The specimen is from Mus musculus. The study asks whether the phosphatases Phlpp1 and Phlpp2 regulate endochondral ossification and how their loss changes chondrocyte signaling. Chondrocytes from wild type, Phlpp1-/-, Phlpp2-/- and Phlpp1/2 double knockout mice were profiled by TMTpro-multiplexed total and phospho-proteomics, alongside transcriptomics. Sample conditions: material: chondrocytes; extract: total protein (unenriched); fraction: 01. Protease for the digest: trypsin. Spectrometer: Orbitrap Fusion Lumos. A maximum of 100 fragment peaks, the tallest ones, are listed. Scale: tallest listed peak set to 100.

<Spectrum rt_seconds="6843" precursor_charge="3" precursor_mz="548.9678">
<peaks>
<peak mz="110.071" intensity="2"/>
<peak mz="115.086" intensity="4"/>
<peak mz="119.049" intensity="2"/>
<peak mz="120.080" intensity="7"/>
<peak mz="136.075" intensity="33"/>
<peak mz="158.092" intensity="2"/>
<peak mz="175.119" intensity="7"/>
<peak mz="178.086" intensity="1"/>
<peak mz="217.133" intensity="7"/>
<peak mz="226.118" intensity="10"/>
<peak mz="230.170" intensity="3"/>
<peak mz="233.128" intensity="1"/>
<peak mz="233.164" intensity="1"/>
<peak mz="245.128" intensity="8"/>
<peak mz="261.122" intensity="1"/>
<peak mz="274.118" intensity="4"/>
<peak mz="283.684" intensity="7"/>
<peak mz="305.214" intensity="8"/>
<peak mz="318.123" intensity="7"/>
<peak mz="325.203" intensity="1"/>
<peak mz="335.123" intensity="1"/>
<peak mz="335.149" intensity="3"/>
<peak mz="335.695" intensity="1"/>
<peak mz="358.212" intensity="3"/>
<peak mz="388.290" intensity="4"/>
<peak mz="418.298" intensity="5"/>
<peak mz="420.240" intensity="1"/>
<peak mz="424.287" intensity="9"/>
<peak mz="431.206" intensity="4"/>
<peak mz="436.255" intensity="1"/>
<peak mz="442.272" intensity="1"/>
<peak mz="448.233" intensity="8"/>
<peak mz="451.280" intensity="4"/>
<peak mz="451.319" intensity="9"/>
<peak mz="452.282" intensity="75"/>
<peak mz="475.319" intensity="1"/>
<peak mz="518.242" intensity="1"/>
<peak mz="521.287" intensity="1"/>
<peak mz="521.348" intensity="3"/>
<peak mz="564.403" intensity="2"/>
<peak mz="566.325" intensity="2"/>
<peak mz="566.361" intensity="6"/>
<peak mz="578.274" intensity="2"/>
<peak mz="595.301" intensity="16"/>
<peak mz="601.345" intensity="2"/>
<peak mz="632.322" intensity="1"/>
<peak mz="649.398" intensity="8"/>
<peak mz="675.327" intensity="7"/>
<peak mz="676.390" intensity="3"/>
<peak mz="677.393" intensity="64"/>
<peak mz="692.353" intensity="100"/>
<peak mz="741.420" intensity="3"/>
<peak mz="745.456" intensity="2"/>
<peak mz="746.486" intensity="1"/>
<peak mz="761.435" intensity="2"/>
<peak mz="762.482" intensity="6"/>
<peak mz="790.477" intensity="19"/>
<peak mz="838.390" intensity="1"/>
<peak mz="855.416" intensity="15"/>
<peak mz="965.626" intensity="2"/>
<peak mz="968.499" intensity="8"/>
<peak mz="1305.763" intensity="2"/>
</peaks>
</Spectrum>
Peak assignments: 120.080 F immonium | 136.075 Y immonium | 158.092 y1-NH3 | 175.119 y1 | 217.133 int. PF-CO | 226.118 int. PQ | 233.128 int. YP-CO | 245.128 int. PF | 261.122 int. YP | 305.214 whole tag | 318.123 y2-NH3 | 335.149 y2 | 358.212 int. PFL | 424.287 a1 | 431.206 y3-NH3 | 448.233 y3 | 452.282 b1 | 518.242 int. PFLC[Carbamidomethyl] | 578.274 y4-NH3 | 595.301 y4 | 649.398 a3 | 675.327 y5-NH3 | 677.393 b3 | 692.353 y5 | 762.482 a4 | 790.477 b4 | 838.390 y6-NH3 | 855.416 y6 | 968.499 y7
Best hit: [TMTpro]-FPQLYPFLC[Carbamidomethyl]R
Estimated probability: 0.99
Modifications: a TMTpro tag on the N-terminus and carbamidomethylation on C9
Chemical formula: C73[13C]7H118N16[15N]2O17S
Theoretical neutral mass: 1643.8819 Da
Error: -0.2 ppm
Cleavages seen: 8 of 9
Organism: Mus musculus